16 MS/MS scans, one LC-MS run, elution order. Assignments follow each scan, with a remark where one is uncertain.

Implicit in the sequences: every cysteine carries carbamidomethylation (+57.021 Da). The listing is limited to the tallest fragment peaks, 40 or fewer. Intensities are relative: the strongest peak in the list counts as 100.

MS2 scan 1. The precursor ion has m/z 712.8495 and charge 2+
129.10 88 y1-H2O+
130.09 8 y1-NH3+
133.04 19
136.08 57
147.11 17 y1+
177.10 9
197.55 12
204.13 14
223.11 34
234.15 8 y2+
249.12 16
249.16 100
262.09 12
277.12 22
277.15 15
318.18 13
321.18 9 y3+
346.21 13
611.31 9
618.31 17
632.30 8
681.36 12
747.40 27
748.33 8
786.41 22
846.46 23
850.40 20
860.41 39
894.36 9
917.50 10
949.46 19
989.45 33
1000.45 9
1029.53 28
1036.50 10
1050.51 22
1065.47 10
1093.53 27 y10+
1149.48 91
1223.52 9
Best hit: SSRRENGQSTSSK at M+1
Chance of being right: 0.85
Other contenders: other, probability 0.15

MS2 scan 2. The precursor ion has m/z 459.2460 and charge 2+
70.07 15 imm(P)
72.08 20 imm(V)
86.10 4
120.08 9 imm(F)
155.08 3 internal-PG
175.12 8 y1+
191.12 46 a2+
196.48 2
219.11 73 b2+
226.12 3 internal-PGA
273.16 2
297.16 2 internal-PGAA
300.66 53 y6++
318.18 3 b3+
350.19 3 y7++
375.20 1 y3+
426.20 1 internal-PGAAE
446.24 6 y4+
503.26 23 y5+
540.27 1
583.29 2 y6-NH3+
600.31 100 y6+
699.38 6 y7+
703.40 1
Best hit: AFVPGAAER
Chance of being right: 0.99

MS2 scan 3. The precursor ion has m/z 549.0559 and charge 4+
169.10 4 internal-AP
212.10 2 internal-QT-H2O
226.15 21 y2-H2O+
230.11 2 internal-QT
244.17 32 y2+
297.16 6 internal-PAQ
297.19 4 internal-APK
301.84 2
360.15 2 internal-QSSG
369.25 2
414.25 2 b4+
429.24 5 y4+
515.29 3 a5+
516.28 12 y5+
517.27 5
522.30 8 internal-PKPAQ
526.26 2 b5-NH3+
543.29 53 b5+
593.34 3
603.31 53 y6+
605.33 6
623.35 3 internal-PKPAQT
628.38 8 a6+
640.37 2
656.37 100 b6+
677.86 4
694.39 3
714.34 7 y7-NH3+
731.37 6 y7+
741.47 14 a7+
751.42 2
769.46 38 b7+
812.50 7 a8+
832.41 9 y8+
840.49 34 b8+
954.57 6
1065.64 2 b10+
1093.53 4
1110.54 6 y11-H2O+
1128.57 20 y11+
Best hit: RLSGELIAPKPAQTQSSGQPK
Chance of being right: 0.99

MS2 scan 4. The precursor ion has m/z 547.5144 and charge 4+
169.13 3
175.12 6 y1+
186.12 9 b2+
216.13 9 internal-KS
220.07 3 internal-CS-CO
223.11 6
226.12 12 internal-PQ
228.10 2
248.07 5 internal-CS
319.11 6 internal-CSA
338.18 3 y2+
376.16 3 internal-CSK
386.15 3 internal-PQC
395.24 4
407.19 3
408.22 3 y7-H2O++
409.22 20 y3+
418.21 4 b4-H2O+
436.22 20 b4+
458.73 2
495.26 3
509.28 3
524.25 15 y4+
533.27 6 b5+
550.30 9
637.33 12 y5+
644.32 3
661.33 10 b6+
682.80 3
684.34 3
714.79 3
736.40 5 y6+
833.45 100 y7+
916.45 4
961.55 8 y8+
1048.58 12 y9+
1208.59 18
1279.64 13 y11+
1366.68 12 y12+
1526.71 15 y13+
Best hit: GKSYPQCSACSKPVLDAYR
Chance of being right: 0.99

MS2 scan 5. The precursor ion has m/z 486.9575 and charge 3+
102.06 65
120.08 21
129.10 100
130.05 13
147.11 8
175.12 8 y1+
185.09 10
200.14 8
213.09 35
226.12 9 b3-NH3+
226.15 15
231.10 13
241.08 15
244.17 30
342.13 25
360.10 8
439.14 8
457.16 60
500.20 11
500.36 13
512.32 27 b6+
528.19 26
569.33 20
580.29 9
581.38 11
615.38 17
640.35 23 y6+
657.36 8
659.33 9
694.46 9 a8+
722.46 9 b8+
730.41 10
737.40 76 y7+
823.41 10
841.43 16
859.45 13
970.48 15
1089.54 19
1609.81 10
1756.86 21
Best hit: GGKVLGPLPAGSLHR
Chance of being right: 0.90

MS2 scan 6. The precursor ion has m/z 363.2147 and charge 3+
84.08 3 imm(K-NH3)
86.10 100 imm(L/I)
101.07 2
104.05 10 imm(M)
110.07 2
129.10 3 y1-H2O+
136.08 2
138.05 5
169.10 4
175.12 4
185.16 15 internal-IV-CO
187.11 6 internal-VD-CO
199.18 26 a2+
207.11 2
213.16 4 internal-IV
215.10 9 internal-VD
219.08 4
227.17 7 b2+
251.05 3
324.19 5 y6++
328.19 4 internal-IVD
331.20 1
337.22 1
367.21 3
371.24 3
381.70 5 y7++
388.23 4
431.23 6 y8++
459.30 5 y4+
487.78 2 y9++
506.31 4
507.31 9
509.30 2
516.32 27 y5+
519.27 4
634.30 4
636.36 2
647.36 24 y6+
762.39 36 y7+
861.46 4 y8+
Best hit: IIVDMGGVRK
Chance of being right: 0.99

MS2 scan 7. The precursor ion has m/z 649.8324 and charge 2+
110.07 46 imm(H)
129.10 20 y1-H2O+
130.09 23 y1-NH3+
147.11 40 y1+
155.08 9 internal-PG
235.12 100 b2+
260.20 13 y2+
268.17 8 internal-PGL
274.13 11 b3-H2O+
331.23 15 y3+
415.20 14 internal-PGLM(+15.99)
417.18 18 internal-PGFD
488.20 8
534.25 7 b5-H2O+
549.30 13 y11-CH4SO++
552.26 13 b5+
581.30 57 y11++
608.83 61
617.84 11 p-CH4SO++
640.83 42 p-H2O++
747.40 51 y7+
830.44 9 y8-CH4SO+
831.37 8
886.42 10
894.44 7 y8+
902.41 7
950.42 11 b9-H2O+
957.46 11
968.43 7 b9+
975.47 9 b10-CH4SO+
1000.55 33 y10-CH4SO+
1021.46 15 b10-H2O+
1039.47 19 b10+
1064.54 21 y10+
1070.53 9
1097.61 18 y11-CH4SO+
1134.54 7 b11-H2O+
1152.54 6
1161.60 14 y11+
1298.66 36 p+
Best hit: HPGLM(+15.99)PGFDAIK
Chance of being right: 0.99

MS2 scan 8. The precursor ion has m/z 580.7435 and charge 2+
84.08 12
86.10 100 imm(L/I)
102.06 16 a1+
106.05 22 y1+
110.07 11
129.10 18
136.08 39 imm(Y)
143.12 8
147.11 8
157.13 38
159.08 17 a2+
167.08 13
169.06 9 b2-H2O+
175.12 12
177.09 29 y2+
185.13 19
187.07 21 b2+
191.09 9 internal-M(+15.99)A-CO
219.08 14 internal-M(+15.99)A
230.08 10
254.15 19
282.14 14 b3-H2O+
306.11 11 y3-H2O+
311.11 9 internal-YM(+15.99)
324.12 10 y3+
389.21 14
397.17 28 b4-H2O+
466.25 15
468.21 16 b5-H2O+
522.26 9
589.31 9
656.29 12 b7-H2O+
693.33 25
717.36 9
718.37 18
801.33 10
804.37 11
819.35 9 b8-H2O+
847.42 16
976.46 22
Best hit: EGIDASTYM(+15.99)AS
Chance of being right: 0.90

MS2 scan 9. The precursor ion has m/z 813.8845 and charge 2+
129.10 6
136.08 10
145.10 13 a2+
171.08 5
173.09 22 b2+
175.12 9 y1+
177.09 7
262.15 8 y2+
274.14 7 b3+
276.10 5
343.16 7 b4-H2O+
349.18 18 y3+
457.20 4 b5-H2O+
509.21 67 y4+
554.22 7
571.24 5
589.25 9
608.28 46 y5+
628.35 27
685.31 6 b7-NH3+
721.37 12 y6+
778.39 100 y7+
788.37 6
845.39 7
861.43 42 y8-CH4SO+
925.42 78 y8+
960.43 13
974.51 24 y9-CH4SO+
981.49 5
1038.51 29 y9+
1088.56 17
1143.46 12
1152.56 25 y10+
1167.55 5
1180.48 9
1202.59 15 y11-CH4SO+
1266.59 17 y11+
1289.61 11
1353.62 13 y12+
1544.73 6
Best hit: TATSNNLM(+15.99)GLVCSSR
Chance of being right: 0.99

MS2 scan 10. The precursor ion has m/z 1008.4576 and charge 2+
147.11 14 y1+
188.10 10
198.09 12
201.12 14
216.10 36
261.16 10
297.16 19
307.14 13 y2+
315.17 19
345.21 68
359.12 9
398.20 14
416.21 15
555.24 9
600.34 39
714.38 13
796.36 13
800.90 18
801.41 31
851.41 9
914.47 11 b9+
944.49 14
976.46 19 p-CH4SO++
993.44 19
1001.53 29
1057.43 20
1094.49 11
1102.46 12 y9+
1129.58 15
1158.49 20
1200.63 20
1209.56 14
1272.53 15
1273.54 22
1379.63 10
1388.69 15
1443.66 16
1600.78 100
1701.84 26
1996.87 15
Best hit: ANGVKDESILFM(+15.99)SDADCK
Chance of being right: 0.60
Other contenders: other, probability 0.40

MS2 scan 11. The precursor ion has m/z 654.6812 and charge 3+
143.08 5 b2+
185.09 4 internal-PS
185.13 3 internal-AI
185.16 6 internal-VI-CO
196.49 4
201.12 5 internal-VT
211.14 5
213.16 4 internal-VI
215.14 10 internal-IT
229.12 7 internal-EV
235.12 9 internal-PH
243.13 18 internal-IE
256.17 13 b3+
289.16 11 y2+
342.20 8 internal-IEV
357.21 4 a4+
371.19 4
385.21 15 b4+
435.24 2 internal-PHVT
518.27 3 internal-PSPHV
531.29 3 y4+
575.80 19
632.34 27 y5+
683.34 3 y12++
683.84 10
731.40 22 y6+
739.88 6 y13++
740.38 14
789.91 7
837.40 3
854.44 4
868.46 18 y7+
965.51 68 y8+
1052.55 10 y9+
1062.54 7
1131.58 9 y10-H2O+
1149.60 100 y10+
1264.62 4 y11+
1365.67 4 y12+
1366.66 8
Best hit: AAIEVITDPSPHVTLENR
Chance of being right: 0.99

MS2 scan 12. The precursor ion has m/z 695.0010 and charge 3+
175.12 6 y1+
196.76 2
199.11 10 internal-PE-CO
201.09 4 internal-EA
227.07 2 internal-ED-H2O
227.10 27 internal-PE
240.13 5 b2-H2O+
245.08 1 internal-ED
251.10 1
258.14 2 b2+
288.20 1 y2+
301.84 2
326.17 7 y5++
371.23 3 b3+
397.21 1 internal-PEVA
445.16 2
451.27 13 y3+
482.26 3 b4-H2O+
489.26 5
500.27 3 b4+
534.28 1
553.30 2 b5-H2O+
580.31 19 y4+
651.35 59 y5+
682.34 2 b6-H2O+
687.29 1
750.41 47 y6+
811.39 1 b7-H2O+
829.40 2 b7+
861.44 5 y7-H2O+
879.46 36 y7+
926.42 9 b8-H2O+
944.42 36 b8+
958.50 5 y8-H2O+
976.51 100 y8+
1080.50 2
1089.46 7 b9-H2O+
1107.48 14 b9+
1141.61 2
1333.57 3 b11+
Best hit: EKIEAEEDYPEVAEYLR
Chance of being right: 0.99

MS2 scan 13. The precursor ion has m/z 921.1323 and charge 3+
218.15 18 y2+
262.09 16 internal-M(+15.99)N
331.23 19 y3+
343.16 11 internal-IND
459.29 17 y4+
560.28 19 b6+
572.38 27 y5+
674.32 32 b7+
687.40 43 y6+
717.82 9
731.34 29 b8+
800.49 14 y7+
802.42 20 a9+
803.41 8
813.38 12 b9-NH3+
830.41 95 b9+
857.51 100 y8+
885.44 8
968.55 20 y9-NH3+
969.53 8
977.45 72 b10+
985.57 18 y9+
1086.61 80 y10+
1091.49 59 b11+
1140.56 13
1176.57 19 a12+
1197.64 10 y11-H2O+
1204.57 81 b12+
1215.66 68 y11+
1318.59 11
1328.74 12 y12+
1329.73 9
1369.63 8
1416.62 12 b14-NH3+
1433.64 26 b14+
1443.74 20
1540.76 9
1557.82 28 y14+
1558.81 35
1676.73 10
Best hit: RASSSANGVM(+15.99)NINDLETQGIDLQIAK
Chance of being right: 0.99

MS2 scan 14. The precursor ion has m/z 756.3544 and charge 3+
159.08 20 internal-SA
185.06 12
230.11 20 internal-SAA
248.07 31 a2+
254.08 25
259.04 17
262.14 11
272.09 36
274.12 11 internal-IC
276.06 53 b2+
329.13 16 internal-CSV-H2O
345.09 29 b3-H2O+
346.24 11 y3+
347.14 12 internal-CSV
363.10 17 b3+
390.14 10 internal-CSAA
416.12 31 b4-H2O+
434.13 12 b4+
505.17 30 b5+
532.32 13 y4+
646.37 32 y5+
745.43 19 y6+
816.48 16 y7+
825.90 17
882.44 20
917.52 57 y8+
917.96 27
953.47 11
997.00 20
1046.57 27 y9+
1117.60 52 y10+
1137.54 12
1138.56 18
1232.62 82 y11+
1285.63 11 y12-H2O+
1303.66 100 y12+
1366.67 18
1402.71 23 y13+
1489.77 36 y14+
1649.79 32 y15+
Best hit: DCSAAICSVADAETAVNWAKK
Chance of being right: 0.99

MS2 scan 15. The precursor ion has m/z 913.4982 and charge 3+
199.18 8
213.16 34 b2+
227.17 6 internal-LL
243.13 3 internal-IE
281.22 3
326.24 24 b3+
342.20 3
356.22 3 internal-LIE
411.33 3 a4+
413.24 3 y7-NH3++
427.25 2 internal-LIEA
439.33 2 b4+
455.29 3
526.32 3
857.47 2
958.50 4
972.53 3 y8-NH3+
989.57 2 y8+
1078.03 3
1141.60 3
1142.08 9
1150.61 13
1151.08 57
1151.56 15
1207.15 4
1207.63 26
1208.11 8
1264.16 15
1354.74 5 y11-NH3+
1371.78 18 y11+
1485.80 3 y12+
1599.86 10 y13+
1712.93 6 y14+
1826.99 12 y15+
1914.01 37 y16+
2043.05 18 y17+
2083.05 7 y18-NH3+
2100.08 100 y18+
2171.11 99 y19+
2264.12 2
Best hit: VLLIEAGESNLNNPWVFRPGIFPR
Chance of being right: 0.99

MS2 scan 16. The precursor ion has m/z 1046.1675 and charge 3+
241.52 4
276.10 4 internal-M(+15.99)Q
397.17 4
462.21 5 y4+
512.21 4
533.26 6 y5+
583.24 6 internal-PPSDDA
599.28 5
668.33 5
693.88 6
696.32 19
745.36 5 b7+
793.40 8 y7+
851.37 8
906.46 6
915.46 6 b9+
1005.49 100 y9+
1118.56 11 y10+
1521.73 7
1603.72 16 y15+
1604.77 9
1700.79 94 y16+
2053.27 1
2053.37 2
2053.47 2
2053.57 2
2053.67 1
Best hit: SAVENMIGLFVM(+15.99)QPPSDDAIPDLFAAEDK
Chance of being right: 0.90

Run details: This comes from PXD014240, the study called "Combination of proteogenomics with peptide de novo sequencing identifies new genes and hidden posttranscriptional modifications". The sample material stems from Sordaria macrospora. Proteogenomics study refining the genome annotation of the model fungus Sordaria macrospora by combining database searches, six-frame translation and de novo peptide sequencing. Wild-type mycelium was grown in different media (BMM, CM, SWG) and for different times (2 to 7 days) to cover developmental and physiological states, including detection of A-to-I RNA editing events. Experimental condition: strain: R19027 (wild type); genotype: wild type; genome: PRJNA391581; material: mycelium; time: 7 days; medium: BMM liquid medium; method: trypsin digestion, pH 8. The digestion used trypsin.